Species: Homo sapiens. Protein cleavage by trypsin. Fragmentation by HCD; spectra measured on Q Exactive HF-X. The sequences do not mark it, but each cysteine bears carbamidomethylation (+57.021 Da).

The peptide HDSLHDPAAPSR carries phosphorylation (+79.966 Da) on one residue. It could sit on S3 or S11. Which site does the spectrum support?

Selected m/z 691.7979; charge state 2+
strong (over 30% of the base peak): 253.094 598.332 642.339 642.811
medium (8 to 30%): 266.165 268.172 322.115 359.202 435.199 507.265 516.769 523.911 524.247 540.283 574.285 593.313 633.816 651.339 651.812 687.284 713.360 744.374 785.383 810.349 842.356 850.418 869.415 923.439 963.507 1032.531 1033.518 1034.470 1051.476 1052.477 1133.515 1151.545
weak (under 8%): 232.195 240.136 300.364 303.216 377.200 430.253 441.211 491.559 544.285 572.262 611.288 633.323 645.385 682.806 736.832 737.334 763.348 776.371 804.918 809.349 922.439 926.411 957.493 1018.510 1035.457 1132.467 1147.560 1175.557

The site turns out to be S3: HDS(ph)LHDPAAPSR. There is a fit between y3 at 359.202, y6 at 598.332 and y7 at 713.360 and S3, and none between y3 at 359.202, y6 at 598.332 and y7 at 713.360 and S11.

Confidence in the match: 99%
Fragment ions: internal-PAA (240.136) | b2 (253.094) | b3-H3PO4 (322.115) | y3 (359.202) | b4-H3PO4 (435.199) | y10-H3PO4++ (516.769) | b5-H3PO4 (572.262) | y11-H3PO4++ (574.285) | y6 (598.332) | parent-H3PO4++ (642.811) | b6-H3PO4 (687.284) | y7 (713.360) | y8 (850.418) | b9-H3PO4 (926.411) | y9 (963.507) | y10-H3PO4 (1032.531) | y11-H3PO4 (1147.560)